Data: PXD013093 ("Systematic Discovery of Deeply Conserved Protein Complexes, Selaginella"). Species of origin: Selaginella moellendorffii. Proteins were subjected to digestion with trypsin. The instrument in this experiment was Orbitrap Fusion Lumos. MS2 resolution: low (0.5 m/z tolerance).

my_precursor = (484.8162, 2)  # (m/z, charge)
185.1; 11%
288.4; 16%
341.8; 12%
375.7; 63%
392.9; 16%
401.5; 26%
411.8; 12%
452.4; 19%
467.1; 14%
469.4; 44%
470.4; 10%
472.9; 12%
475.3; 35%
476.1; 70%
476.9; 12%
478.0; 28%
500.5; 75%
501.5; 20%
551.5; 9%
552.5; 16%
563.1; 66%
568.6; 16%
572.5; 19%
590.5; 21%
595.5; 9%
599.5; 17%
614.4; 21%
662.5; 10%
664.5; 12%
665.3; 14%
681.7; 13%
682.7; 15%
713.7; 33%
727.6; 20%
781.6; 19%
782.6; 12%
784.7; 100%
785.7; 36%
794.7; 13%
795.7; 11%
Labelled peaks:
288.4,y2
392.9,y7(2+)
401.5,y3
452.4,b5-17
469.4,b5
470.4,b5 13C
476.1,precursor-18(2+)
500.5,y4
501.5,y4 13C
551.5,b6-17
568.6,b6
599.5,y5
664.5,b7-17
681.7,b7
713.7,y6
784.7,y7
785.7,y7 13C
794.7,b8
Proposed peptides:
  AIANVVLLR - 0.99
Molecular formula: C44H81N13O11; Calculated mass: 967.6179 Da; Error: -0.0 ppm; Explained intensity: 55%; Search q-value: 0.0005; Precursor neutral mass: 967.618 Da